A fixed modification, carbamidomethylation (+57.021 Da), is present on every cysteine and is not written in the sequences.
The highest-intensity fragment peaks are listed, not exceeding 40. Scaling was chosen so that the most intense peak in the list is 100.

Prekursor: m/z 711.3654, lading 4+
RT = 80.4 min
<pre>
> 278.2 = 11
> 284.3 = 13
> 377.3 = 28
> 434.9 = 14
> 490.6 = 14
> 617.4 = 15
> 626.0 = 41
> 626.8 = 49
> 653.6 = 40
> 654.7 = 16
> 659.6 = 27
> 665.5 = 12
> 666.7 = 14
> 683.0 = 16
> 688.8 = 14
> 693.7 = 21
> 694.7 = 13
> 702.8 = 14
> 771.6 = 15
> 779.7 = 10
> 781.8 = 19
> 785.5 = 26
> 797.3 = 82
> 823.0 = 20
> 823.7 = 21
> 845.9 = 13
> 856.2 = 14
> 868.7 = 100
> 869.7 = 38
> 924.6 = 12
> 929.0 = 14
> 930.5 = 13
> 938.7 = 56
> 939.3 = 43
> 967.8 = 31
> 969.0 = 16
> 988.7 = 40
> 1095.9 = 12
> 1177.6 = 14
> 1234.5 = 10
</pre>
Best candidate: VEELKETVKEEFMPWVSQYLVMK (90%)
PTMs: none; Formula: C131H204N28O38S2; Mass error: -0.3 ppm; Backbone bonds with an ion: 9 of 22; From protein: CCR4-NOT transcription complex subunit 1 (CNOT1, A5YKK6); Location: 1115-1137; Taxon: Homo sapiens; Observed mass: 2841.432 Da
Assigned peaks: 868.7 y7, 797.3 b13++, 938.7 b15++, 626.0 y10++, 653.6 y5, 869.7 y7 13C, 967.8 y8, 377.3 y3, 785.5 b19+++, 823.0 b20+++, 781.8 y6, 654.7 y5 13C, 434.9 y7++, 490.6 y4, 856.2 b21+++, 1177.6 b19++, 845.9 b14++, 1095.9 b18++, 278.2 y2

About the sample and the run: The sample is from Homo sapiens. Conditions of this sample: extract: FLAG immunoprecipitate. Digestion was done with trypsin. Instrument | LTQ Orbitrap XL. MS2 resolution: low (0.5 m/z tolerance).